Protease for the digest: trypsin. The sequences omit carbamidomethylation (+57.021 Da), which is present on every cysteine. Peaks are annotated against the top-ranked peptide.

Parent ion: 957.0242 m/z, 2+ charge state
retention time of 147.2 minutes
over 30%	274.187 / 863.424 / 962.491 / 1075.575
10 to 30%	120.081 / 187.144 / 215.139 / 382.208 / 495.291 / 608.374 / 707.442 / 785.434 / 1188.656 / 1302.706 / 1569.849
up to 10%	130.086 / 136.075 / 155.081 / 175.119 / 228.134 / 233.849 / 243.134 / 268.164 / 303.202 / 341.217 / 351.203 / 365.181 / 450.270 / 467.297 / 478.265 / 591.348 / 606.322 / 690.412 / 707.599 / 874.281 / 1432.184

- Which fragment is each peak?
  175.119: y1
274.187: y2
863.424: y7
962.491: y8
1075.575: y9
1188.656: y10
1302.706: y11
1569.849: y14
785.434: y14++
215.139: b2
187.144: a2
155.081: internal PG
228.134: internal LN
243.134: internal LE
268.164: internal PGL
341.217: internal LNI
382.208: internal PGLN
495.291: internal PGLNI
608.374: internal PGLNII
136.075: immonium Y

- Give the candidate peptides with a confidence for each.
  TLEPGLNIIVPYVDDVR
Est. probability: 99%

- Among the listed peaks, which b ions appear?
  b2.

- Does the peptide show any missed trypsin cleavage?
  No, none.